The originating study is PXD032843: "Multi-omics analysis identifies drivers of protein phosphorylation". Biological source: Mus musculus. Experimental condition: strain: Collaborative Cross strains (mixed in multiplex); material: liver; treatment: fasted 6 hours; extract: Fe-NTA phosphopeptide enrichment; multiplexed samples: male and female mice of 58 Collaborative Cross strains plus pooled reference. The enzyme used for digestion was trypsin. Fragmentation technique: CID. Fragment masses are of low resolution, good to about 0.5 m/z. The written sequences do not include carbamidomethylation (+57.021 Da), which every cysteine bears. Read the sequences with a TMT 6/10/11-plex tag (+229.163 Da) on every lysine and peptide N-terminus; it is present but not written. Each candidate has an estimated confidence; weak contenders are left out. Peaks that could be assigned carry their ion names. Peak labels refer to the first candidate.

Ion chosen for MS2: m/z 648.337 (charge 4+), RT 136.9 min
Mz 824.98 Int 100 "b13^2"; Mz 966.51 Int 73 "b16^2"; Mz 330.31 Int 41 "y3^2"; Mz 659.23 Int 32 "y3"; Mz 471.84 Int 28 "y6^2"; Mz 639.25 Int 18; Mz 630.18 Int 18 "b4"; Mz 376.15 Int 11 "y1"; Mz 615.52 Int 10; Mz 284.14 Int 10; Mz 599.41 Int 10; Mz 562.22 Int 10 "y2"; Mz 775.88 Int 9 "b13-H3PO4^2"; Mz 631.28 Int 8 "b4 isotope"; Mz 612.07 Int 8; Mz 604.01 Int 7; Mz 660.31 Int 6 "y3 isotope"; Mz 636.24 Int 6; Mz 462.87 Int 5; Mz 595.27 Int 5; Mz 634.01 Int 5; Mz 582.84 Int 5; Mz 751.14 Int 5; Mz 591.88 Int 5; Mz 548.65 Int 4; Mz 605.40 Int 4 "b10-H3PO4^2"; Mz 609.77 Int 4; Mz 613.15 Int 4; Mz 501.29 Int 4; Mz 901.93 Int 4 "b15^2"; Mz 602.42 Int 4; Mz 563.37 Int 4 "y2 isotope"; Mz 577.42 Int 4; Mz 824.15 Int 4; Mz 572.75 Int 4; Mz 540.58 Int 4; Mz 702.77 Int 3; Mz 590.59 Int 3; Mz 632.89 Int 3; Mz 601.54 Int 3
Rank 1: FGVPAEGRS[Phospho]PPPFPGEPWK [confident]
Modified residues: phosphorylation on S9 | Formula: C114[13C]8H179N26[15N]2O32P | Calculated monoisotopic mass: 2589.3187 Da | Bond coverage: 6 of 18 | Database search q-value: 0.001 | Organism: Mus musculus | Stretches of unproven order: F1-P4, A5-F13, P14-G15